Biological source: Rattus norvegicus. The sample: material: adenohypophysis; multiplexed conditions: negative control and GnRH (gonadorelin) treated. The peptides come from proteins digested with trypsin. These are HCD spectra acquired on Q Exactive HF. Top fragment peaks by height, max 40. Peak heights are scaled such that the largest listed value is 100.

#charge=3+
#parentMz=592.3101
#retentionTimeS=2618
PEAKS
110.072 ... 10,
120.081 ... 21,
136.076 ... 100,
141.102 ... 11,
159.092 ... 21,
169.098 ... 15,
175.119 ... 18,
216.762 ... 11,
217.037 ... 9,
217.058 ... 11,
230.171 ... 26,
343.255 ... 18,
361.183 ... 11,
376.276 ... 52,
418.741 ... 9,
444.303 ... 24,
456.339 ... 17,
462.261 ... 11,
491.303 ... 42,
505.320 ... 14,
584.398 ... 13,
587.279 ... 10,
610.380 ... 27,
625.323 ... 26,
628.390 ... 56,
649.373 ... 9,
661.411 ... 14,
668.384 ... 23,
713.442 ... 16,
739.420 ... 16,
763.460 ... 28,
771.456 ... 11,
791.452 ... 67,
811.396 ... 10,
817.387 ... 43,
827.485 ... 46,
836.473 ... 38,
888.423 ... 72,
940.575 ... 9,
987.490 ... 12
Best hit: [+229.1629]-TMYWTDSGLDK[+229.1629]
Reliability: 99%
Modified residues: a TMT 6/10/11-plex tag on the N-terminus and a TMT 6/10/11-plex tag on K11
Monoisotopic mass: 1773.9013 Da
Error: +4.0 ppm
Bonds covered: 6 of 10
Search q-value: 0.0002
Taxon: Rattus norvegicus
Observed mass: 1773.908 Da
Explained peaks: imm. Y = 136.076; imm. W = 159.092; tag ion = 230.171; y1 = 376.276; b2 = 462.261; y2 = 491.303; b3 = 625.323; y4 = 661.411; b4 = 811.396
Another precursor seems to contribute: [+229.1629]-LLQENIPAYEK[+229.1629] (3+, m/z 592.68): b2 = 456.339; y2 = 505.320; b3 = 584.398; y3 = 668.384; b4 = 713.442; y4 = 739.420; b5 = 827.485; y5 = 836.473